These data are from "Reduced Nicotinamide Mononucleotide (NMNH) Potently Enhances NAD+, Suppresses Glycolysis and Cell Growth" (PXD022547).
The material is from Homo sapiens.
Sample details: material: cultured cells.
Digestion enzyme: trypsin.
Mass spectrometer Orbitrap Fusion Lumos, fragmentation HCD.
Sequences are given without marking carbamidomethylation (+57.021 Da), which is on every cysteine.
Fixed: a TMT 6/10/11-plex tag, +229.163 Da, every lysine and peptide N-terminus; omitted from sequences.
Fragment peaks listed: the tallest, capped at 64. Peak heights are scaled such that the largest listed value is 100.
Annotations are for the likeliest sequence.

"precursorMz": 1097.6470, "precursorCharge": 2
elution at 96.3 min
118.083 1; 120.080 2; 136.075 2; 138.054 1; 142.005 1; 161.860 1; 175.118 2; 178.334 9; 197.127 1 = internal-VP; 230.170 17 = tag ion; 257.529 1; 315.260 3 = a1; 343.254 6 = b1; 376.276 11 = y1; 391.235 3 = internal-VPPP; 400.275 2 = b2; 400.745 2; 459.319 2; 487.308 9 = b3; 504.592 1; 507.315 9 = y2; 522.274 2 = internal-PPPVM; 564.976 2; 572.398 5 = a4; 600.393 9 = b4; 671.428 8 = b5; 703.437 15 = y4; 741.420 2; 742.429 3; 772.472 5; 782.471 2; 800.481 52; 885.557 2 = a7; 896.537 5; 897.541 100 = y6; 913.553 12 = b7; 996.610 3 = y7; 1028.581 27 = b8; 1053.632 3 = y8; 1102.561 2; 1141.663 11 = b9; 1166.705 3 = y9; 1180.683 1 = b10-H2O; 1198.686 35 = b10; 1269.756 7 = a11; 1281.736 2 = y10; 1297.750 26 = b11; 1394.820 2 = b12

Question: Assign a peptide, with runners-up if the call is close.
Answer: LGSIAEIDLGVPPPVMK, probability 99%

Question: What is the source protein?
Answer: Serrate RNA effector molecule homolog (SRRT, Q9BXP5), residues 134 to 150.